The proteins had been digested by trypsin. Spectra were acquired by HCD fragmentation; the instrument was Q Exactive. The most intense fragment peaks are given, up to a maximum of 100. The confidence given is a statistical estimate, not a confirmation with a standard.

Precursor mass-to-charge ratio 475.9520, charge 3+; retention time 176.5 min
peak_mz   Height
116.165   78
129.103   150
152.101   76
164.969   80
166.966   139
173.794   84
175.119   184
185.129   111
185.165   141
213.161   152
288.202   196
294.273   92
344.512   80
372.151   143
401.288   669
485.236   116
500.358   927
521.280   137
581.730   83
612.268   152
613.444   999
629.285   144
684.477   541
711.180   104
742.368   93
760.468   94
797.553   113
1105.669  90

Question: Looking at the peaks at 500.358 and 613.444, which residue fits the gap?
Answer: Between the peaks lies a gap of 113.086, matching leucine or isoleucine (L/I), for which the residue mass is 113.084.

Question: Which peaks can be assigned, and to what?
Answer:
175.119 y1
288.202 y2
401.288 y3
500.358 y4
613.444 y5
684.477 y6
797.553 y7
629.285 b6
742.368 b7
612.268 b6-NH3
185.129 int IA
185.165 int LV-CO
213.161 int LV
372.151 int NEQ
485.236 int LNEQ

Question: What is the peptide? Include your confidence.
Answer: {"GSLNEQIALVLIR": "99%"}